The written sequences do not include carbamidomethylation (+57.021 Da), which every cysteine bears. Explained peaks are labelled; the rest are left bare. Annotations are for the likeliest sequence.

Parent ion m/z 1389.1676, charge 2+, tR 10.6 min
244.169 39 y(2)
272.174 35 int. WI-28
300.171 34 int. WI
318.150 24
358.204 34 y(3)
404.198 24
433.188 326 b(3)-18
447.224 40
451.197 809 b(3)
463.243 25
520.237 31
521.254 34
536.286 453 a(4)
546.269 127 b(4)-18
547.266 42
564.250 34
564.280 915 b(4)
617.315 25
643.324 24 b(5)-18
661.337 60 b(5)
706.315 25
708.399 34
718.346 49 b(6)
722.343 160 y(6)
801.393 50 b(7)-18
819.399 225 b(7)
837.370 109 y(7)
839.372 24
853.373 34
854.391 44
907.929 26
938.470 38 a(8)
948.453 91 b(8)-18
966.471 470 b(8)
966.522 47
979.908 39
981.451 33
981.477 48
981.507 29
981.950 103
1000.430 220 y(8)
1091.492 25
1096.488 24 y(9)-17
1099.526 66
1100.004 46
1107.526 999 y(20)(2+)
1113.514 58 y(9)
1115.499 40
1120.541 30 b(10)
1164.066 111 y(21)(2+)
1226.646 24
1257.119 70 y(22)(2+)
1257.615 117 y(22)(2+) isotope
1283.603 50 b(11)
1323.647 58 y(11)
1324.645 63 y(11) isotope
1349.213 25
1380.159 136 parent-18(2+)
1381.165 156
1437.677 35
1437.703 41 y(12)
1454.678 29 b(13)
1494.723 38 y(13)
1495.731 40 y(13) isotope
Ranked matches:
1. YTWIPGTFPGYGNPLIYDSNYNPK (firm)
PTMs: none | Chemical formula: C133H181N29O37 | Intensity explained: 84% | Bonds covered: 17 of 23 | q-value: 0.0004 | Protein match: Endo-1,4-beta-xylanase Z (xynZ, P10478) | Protein positions: 801-824 | Organism: Acetivibrio thermocellus

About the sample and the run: Taxonomy: Acetivibrio thermocellus DSM 2360. Sample details: strain: DSM 2360; material: secretome; medium: MTC medium with cellobiose. Digestion enzyme: trypsin. Acquisition instrument: timsTOF HT.